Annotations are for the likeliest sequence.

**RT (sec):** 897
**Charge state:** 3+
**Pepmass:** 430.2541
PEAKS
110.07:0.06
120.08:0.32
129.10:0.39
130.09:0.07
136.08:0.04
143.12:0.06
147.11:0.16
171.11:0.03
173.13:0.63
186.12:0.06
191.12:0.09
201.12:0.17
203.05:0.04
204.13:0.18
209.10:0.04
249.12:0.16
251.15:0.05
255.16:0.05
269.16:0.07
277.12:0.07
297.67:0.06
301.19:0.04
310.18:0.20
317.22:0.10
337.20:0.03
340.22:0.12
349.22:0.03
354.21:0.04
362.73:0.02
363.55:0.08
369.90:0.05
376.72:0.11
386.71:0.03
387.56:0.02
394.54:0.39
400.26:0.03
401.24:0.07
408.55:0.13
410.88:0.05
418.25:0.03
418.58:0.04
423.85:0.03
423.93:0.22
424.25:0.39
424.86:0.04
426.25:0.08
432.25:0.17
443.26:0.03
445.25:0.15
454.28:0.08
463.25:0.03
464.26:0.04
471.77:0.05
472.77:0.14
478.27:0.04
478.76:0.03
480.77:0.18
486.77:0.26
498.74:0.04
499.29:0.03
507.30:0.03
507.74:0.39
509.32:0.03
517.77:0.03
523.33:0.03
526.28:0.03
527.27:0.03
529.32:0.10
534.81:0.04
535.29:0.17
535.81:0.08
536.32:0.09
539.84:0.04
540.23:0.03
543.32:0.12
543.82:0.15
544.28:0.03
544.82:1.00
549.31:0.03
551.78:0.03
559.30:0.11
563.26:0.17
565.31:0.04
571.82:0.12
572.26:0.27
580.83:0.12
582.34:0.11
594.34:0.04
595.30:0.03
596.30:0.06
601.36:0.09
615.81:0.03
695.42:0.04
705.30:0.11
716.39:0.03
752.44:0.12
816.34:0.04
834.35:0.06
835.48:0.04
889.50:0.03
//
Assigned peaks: 110.07 = imm H, 129.10 = y1-H2O, 130.09 = y1-NH3, 143.12 = GL-CO internal, 147.11 = y1, 171.11 = GL internal, 173.13 = a2, 186.12 = y2-H2O, 201.12 = b2, 204.13 = y2, 209.10 = AH internal, 251.15 = HI internal, 269.16 = b5++, 297.67 = b6++, 317.22 = y3, 337.20 = KAH internal, 354.21 = b7++, 363.55 = y10+++, 376.72 = y7++, 400.26 = b4, 401.24 = y11+++, 418.25 = b8++, 424.25 = parent-H2O+++, 445.25 = y8++, 454.28 = y4, 480.77 = y9++, 486.77 = b9++, 543.32 = b10++, 543.82 = b10++ isotope, 544.82 = y10++, 565.31 = y5-NH3, 571.82 = b11++, 582.34 = y5, 594.34 = b6, 601.36 = y11++, 695.42 = y6, 752.44 = y7, 835.48 = b8, 889.50 = y8
Proposed sequence: SLKAHGLQHIGK
Conf.: very strong
Mods: none | Chemical formula: C57H97N19O15 | Calculated monoisotopic mass: 1287.7412 Da | Share of listed intensity explained: 52% | Bonds covered: 11 of 11 | Stretches of unproven order: none

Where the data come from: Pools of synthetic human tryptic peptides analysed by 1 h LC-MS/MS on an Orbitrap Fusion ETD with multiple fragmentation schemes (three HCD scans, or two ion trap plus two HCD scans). Experimental condition: run type: standard. Peptide fragmentation: HCD. The peptides are synthetic standards.